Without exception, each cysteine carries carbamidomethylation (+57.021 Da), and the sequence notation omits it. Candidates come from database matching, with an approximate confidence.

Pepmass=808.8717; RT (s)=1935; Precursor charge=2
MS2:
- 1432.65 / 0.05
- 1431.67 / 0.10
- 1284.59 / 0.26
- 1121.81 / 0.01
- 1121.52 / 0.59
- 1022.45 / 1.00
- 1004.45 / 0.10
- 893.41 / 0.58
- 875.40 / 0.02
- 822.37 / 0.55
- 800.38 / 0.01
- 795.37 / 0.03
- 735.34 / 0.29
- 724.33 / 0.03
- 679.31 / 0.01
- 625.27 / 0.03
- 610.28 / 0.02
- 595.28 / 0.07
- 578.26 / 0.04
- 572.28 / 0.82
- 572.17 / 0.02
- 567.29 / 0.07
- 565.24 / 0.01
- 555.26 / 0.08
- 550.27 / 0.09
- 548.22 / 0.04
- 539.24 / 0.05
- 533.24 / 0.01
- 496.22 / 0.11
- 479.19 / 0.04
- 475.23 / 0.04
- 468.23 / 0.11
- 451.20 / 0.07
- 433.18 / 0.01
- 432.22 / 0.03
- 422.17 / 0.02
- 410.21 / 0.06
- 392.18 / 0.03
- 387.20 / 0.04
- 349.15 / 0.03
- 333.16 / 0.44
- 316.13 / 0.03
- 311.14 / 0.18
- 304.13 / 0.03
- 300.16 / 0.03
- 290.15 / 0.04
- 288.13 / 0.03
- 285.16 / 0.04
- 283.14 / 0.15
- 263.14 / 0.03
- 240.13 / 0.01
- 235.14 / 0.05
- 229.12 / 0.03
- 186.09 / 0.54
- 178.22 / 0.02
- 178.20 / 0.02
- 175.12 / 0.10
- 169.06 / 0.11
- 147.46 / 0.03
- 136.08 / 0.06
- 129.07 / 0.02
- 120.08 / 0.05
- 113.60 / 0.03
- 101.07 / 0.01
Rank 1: GQFYVEASYPGQDR (confident, 99%)
Modified residues: none
Elemental formula: C72H101N19O24
Monoisotopic mass: 1615.7267 Da
Precursor mass error: +1.3 ppm
Backbone bonds with an ion: 11 of 13
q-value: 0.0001
Residues whose order the peaks leave open: G1-Q2, G11-Q12
Fragment annotation:
- y9+, 1022.45
- y5+, 572.28
- y10+, 1121.52
- y8+, 893.41
- y7+, 822.37
- b2+, 186.09
- b3+, 333.16
- y6+, 735.34
- y11+, 1284.59
- FY internal, 311.14
- PGQ internal, 283.14
- b2-NH3+, 169.06
- b4+, 496.22
- a4+, 468.23
- y1+, 175.12
- y12+, 1431.67
- y9-H2O+, 1004.45
- y5-NH3+, 555.26
- b5+, 595.28
- a5+, 567.29
- FYV internal, 410.21
- Imm-Y, 136.08
- Imm-F, 120.08
- YV-CO internal, 235.14
- FYVE internal, 539.24
- y12+ M+1, 1432.65
- y4+, 475.23
- y2+, 290.15
- b4-NH3+, 479.19
- b5-NH3+, 578.26
- b7+, 795.37
- YVE internal, 392.18
- VE internal, 229.12
- YV internal, 263.14
- b3-NH3+, 316.13
- b6+, 724.33
- VEA internal, 300.16
- y8-H2O+, 875.40
- Imm-Q, 101.07

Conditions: Synthetic tryptic peptides representing human proteins were made in pools of about 1,000 peptides and measured by LC-MS/MS. Runs differ by peptide pool and by fragmentation method (HCD, CID, ETD, EThCD), to build a spectral library for deep-learning spectrum prediction. Experimental condition: run type: standard; material: synthetic tryptic peptide pool. Fragmentation was carried out by HCD, with Orbitrap Fusion ETD as the instrument. These are synthetic peptides, not a digest.